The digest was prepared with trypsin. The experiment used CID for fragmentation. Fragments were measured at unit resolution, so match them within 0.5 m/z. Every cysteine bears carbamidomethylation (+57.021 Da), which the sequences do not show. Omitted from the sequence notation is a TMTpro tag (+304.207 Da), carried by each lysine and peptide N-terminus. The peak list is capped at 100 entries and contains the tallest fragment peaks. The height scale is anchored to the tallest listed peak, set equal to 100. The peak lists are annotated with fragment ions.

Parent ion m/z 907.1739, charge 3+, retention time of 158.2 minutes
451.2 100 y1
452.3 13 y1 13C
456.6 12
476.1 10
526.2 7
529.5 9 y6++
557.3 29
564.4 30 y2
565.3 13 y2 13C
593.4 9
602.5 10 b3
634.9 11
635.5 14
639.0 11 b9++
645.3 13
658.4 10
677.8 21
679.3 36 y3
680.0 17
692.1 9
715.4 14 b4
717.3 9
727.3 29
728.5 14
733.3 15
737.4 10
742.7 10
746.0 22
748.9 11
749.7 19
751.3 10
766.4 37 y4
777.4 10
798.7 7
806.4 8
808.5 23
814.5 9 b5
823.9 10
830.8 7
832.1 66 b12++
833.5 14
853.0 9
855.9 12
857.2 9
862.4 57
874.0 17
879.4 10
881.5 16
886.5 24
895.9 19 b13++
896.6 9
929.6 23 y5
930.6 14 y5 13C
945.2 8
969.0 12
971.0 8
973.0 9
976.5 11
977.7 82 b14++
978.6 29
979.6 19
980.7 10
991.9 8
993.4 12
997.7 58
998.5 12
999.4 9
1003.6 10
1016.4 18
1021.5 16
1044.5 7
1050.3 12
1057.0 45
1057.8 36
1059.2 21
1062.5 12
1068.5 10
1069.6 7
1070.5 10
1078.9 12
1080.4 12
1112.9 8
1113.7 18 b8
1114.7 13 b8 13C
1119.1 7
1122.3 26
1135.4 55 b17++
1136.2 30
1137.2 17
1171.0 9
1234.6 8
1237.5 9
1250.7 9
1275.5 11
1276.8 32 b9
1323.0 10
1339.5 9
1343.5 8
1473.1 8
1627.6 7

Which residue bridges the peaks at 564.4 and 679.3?
Observed difference: 114.9. Matching residue: aspartate (D). Residue mass: 115.0.

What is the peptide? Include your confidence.
1. LLAIVADLYEQEQYSDLK - 99%

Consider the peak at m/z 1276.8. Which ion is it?
The peak at m/z 1276.8 belongs to b9, i.e. the first 9 residues (LLAIVADLY), charge 1+.

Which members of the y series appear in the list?
y1, y2, y3, y4, y5 and y6.

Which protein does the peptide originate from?
Rabankyrin-5 (ANKFY1, Q9P2R3), residues 54 to 71.

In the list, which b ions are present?
b3, b4, b5, b8, b9, b12, b13, b14 and b17.